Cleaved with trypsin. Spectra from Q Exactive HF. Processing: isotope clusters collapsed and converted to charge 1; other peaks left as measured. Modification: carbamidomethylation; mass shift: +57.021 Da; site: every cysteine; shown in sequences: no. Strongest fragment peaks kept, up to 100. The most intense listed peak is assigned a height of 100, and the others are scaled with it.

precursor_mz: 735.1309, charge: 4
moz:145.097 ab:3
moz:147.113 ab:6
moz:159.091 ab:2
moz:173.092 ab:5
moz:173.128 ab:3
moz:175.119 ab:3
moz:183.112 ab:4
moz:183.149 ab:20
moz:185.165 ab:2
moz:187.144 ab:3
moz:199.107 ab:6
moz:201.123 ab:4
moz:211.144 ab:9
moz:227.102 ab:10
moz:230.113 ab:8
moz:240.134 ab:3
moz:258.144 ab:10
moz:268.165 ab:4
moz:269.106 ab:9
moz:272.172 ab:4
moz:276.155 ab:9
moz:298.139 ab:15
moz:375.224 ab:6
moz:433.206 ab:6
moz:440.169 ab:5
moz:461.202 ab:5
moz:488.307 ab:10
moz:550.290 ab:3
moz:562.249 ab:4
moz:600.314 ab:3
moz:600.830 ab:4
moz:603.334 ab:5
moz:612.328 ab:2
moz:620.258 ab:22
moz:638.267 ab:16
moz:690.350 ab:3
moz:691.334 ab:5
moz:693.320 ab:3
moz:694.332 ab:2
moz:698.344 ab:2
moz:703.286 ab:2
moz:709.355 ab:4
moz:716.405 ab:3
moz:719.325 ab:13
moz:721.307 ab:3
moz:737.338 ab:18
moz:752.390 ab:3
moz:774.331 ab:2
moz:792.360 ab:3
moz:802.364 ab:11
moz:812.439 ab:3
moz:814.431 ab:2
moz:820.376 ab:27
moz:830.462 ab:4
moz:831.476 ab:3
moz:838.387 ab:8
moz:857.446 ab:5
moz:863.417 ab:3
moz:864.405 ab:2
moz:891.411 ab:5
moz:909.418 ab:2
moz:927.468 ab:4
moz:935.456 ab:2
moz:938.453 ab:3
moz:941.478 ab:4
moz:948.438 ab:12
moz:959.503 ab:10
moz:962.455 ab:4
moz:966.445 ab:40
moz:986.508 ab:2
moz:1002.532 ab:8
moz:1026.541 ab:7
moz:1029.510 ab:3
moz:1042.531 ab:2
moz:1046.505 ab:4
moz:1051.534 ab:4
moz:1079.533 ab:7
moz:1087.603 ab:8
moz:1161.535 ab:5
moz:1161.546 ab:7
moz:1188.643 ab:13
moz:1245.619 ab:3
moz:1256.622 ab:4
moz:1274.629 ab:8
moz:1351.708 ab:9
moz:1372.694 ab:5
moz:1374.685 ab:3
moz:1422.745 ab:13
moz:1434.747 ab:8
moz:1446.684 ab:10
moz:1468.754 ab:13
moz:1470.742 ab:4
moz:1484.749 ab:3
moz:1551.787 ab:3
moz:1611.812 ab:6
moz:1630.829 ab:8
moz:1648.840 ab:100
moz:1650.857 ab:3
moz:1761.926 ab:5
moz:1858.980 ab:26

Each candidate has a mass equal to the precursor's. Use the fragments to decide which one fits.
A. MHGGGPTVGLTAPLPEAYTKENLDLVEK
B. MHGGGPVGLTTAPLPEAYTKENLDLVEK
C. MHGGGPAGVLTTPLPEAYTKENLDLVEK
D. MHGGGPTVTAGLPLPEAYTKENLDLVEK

D - MHGGGPTVTAGLPLPEAYTKENLDLVEK. Ion types: b and y; matched: 22 for A, 21 for B, 20 for C and 24 for D.

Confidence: firm
Interpreted peaks:
147.113 y1 +K
276.155 y2 +E
375.224 y3 +V
488.307 y4 +L
603.334 y5 +D
830.462 y7 +NL
959.503 y8 +E
1087.603 y9 +K
1188.643 y10 +T
1351.708 y11 +Y
1422.745 y12 +A
1551.787 y13 +E
1648.840 y14 +P
550.290 y14+++
1761.926 y15 +L
1858.980 y16 +P
269.106 b2 +MH
440.169 b5 +GGG
638.267 b7 +PT
737.338 b8 +V
838.387 b9 +T
909.418 b10 +A
966.445 b11 +G
1079.533 b12 +L
258.144 y2-H2O
1630.829 y14-H2O
620.258 b7-H2O
719.325 b8-H2O
820.376 b9-H2O
891.411 b10-H2O
948.438 b11-H2O
938.453 a11
1051.534 a12
145.097 int(TA-CO)
173.092 int(TA)
173.128 int(TV-CO)
183.112 int(TV-H2O)
183.149 int(LP-CO)
199.107 int(PT)
201.123 int(TV)
211.144 int(LP)
227.102 int(PE)
230.113 int(TAG)
268.165 int(GLP)
298.139 int(PEA)
461.202 int(PEAY)
562.249 int(PEAYT)